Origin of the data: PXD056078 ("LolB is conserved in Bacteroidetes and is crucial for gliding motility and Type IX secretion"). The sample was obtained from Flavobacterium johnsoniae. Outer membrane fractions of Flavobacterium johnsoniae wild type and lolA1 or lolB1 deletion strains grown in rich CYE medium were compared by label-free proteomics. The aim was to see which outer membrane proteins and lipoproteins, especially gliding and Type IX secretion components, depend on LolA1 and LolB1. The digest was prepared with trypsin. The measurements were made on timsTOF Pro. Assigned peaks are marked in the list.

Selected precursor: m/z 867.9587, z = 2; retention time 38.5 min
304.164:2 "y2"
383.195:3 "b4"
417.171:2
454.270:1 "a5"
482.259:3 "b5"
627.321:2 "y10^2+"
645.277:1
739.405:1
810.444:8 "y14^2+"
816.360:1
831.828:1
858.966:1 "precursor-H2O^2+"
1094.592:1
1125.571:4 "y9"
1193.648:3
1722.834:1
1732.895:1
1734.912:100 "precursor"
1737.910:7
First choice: DPIGVKPLYYGLDER 90%
Elemental formula: C80H123N19O24 | Theoretical neutral mass: 1733.8988 Da | Share of listed intensity explained: 86% | Observed mass: 1733.903 Da | Order not fixed by the main ion series: P2-G4, P7-D13, E14-R15